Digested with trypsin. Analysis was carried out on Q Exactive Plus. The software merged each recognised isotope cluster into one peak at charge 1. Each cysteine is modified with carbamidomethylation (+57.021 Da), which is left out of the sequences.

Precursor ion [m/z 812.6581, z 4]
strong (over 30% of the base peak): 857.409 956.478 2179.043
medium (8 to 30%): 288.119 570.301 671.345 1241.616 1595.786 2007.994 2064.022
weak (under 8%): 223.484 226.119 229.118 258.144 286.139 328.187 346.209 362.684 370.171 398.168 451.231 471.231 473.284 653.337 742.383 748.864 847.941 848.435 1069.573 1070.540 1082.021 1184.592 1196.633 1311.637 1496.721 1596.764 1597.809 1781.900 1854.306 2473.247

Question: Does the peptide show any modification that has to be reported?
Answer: None.

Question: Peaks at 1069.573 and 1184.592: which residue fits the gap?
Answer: The gap comes to 115.019. The residue that fits is aspartate (D), residue mass 115.027.

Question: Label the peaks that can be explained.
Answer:
mz,ion
346.21,y3
1496.72,y12
748.86,y12++
1595.79,y13
847.94,y14++
1781.90,y15
2064.02,y18
2179.04,y19
471.23,b4
570.30,b5
671.35,b6
742.38,b7
857.41,b8
956.48,b9
1069.57,b10
1184.59,b11
1241.62,b12
258.14,y2-NH3
653.34,b6-H2O
226.12,internal PQ
229.12,internal EV
286.14,internal ADV
288.12,internal TAD
328.19,internal DVI
370.17,internal GPQS
398.17,internal DGPQ
848.44,y14++ M+1

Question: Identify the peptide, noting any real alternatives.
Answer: {"RGQEVTADVIDGPQSVVWDEAENRLHAQK": "very high, 99%"}

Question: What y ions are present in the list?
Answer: y3, y12, y13, y14, y15, y18 and y19.

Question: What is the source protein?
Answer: Ornithine carbamoyltransferase (argF, A0A060HP68), residues 281 to 309.